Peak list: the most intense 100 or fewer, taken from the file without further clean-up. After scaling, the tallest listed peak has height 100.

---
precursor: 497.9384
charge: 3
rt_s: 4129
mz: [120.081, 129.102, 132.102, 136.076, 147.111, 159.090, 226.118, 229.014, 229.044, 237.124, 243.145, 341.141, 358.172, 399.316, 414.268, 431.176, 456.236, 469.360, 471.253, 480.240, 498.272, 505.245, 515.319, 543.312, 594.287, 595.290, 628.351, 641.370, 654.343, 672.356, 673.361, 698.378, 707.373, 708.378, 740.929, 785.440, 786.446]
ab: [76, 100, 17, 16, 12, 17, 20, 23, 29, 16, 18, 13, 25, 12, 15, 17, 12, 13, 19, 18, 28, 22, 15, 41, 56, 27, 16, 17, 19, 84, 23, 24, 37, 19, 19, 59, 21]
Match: KLTAEELLNKDFA (0.99)
Formula: C67H110N16O22; Calculated mass: 1490.7981 Da; Error: -3.1 ppm; Matched intensity: 61%; Bonds covered: 7 of 12; Protein: AP2-associated protein kinase 1 (AAK1, Q2M2I8); Position in protein: 705-717; Precursor neutral mass: 1490.793 Da
Fragment ions:
237.124 y2
480.240 y4
594.287 y5
707.373 y6
414.268 b4
543.312 b5
672.356 b6
785.440 b7
628.351 b11 2+
654.343 b6-H2O
515.319 a5
243.145 int(NK)
358.172 int(NKD)
431.176 int(TAEE)
471.253 int(LNKD)
120.081 imm(F)
595.290 y5 iso1
673.361 b6 iso1
708.378 y6 iso1
786.446 b7 iso1

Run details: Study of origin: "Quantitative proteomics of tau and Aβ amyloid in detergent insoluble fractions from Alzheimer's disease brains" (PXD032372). The origin of the sample is Homo sapiens. Recorded for this sample: material: frontal cortex; clinical group: Alzheimer's disease. The protease used was Lys-N. Peptides were fragmented with HCD and the spectra were recorded on Orbitrap Eclipse.